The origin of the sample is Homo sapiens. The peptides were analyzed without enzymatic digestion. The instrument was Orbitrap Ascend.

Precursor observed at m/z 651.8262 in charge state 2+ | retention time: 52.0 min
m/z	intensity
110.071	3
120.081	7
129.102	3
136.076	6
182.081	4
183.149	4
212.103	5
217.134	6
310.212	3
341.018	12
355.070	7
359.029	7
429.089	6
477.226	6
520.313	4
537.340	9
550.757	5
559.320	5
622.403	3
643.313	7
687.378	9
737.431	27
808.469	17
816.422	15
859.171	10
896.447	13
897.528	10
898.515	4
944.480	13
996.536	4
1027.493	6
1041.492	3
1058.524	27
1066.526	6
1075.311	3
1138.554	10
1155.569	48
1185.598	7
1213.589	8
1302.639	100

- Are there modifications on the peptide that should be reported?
  No, none.

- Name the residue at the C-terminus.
  Alanine, written A.

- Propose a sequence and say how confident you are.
  FPNQEQARELA (prob. 99%)

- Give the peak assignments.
  120.08 = imm F | 217.13 = a2 | 550.76 = b9^2+ | 559.32 = y5 | 643.31 = prec-NH3^2+ | 687.38 = y6 | 816.42 = y7 | 944.48 = y8 | 1041.49 = y9-NH3 | 1058.52 = y9 | 1138.55 = y10-NH3 | 1155.57 = y10 | 1185.60 = a10 | 1213.59 = b10 | 1302.64 = prec

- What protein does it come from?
  Thymidine phosphorylase (TYMP, P19971), residues 242 to 252.

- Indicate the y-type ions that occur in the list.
  y5, y6, y7, y8, y9 and y10.

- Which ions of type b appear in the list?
  b9 and b10.

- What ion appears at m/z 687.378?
  The peak at m/z 687.378 comes from y6, that is, the last 6 residues (QARELA), charge 1+.